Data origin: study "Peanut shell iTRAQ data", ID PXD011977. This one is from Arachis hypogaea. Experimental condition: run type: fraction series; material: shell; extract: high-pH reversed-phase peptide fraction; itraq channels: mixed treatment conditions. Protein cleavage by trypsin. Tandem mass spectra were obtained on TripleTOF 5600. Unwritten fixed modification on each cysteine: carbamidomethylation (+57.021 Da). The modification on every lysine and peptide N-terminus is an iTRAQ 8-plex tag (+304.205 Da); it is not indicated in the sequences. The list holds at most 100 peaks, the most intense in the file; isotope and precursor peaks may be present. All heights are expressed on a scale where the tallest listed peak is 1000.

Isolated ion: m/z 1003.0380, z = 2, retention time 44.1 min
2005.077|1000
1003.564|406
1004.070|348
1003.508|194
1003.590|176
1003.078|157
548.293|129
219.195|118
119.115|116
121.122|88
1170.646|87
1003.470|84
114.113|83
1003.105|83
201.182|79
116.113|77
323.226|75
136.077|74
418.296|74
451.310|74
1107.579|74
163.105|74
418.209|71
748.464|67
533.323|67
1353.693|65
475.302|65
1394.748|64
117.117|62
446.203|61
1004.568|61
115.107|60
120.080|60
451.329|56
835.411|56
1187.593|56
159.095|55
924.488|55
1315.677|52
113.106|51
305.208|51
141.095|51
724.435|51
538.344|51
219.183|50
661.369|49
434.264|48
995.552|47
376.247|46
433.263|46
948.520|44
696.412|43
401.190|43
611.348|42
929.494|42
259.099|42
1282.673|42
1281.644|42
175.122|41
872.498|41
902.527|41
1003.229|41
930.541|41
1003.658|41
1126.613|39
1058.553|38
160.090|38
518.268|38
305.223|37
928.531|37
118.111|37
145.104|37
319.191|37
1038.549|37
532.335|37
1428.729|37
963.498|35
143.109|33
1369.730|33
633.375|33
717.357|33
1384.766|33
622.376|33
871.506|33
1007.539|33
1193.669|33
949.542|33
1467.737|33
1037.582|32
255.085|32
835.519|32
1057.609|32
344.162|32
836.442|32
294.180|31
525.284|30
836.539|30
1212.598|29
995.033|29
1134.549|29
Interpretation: QDISSLWFLCK, probability 0.99
Calculated mass: 2004.0964 Da
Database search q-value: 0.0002
Observed mass: 2004.061 Da
Residues whose order the peaks leave open: none
Peaks accounted for:
reporter ion 113.106
reporter ion 114.113
reporter ion 115.107
reporter ion 116.113
reporter ion 117.117
reporter ion 118.111
reporter ion 119.115
reporter ion 121.122
immonium W 159.095
cleaved tag 305.208
b1 433.263
y1 451.310
b2 548.293
y2 611.348
a3 633.375
b3 661.369
y3 724.435
b5 835.411
y4 871.506
b6-H2O 930.541
b6 948.520
y5 1057.609
y6 1170.646
b8 1281.644
b9 1394.748
p 2005.077